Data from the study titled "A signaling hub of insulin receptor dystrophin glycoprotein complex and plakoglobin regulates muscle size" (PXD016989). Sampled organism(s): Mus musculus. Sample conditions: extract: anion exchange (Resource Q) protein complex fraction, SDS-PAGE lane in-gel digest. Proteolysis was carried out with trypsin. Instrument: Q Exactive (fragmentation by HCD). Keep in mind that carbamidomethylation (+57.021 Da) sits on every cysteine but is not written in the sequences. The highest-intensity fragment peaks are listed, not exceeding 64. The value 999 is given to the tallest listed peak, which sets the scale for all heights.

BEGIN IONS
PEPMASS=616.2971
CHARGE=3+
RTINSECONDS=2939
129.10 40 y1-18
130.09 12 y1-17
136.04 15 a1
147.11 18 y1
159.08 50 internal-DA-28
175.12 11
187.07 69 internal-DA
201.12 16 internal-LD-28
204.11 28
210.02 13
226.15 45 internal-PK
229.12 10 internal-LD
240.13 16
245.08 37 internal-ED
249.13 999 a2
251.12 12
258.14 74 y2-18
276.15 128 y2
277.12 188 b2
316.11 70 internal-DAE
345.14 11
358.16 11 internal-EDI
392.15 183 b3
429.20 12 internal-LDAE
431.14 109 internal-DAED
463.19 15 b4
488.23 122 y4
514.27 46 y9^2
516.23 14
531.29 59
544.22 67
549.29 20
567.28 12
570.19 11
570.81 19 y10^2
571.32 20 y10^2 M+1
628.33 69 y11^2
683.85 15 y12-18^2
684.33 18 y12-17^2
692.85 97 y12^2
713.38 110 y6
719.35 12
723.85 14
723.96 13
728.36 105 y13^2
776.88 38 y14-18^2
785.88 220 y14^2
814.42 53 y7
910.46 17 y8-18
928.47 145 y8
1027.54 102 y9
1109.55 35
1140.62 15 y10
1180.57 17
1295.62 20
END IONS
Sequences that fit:
1. M[+31.9898]LDAEDIVNTPKPDEK, fairly confident
Chemical formula: C77H127N19O31S | Monoisotopic mass: 1845.8666 Da | Precursor error: +1.5 ppm | Matched intensity: 90% | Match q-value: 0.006 | Protein: Alpha-actinin-3 (Actn3, O88990) | Position in protein: 234-249 | Neutral mass: 1845.869 Da | Order taken from the database: M1-L2, P11-K12, P13-D14